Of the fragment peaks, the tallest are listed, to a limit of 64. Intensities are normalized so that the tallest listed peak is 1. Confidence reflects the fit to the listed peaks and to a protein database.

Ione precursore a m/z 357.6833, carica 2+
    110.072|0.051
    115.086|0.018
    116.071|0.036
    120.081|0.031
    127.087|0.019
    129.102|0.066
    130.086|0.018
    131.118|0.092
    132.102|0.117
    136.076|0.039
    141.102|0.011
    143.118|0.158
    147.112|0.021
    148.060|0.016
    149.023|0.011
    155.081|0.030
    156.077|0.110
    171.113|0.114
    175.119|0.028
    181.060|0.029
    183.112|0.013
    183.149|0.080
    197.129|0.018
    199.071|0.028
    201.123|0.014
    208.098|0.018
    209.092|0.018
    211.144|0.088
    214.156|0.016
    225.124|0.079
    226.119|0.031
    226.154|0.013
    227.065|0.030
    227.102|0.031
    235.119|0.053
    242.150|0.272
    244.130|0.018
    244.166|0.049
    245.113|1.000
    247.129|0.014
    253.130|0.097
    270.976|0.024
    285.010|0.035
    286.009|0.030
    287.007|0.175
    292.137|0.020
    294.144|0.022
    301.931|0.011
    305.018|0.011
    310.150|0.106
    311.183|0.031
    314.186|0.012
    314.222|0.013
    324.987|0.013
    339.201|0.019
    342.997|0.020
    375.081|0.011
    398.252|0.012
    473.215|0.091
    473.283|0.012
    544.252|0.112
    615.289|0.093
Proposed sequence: VAAYGPH
P(correct): 99%
Other contenders: none close
Modified residues: none
Formula: C33H47N9O9
Calculated mass: 713.3497 Da
Precursor mass error: +3.3 ppm
Share of listed intensity explained: 34%
Backbone bonds with an ion: 6 of 6
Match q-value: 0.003
Order not fixed by the main ion series: none
Identified fragments: 156.077 y1, 253.130 y2, 310.150 y3, 473.215 y4, 544.252 y5, 615.289 y6, 171.113 b2, 242.150 b3, 235.119 y2-H2O, 143.118 a2, 214.156 a3, 110.072 imm. H, 136.076 imm. Y

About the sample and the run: Digest: trypsin. Spectra were recorded on Q Exactive using HCD fragmentation.